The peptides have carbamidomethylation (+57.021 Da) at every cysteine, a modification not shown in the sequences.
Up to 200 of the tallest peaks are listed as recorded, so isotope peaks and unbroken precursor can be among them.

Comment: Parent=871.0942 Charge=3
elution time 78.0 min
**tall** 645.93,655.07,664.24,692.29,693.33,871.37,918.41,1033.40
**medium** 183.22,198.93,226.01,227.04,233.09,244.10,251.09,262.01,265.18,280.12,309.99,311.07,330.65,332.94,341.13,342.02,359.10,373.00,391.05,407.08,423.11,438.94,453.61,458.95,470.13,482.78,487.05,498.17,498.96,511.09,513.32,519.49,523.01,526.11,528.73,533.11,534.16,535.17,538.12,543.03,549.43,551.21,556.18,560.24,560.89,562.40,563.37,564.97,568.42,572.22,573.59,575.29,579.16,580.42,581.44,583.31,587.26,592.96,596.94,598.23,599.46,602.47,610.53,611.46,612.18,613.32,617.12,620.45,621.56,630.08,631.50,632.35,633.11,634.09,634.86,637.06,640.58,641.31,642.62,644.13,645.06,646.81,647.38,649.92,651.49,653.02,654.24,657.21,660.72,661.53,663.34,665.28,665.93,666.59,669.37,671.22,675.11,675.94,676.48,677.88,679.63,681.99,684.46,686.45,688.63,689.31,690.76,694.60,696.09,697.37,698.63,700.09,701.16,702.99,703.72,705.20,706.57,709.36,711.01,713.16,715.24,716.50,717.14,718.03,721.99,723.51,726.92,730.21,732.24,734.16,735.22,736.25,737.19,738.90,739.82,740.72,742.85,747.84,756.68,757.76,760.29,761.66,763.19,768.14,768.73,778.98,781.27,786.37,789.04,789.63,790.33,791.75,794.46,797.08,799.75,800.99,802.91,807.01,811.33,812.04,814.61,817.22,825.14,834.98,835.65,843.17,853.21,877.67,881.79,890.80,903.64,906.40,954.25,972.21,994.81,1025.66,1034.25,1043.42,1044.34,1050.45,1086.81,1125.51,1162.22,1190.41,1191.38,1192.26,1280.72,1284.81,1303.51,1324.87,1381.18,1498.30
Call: RSDYGLPEDKFIFACFNQLYK
Reliability: 99%
Molecular formula: C121H175N29O34S | Calculated mass: 2610.2577 Da | Matched intensity: 19% | Bond coverage: 12 of 20 | Measured neutral mass: 2610.261 Da
Assignments:
* 227.04 = b2-NH3
* 244.10 = b2
* 341.13 = b3-H2O
* 359.10 = b3
* 423.11 = y3
* 551.21 = y4
* 579.16 = b5
* 645.93 = b11-H2O++
* 655.07 = b11++
* 664.24 = a6
* 665.28 = y5
* 692.29 = b6
* 918.41 = b8
* 1033.40 = b9
* 1034.25 = b9 iso1
* 1043.42 = y8
* 1190.41 = y9
* 1191.38 = y9 iso1
* 1303.51 = y10

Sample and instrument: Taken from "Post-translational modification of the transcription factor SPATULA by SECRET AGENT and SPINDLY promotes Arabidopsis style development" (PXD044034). The sample under study is from Arabidopsis thaliana. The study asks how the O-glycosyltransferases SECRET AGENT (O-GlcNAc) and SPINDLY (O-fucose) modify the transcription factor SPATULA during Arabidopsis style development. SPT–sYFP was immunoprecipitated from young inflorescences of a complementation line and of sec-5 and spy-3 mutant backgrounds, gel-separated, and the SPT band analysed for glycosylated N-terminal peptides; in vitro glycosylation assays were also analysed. Sample details: material: inflorescence. The enzyme used for digestion was trypsin. Setup: Orbitrap Fusion, HCD. Low-resolution MS/MS; allow 0.5 m/z on fragment masses.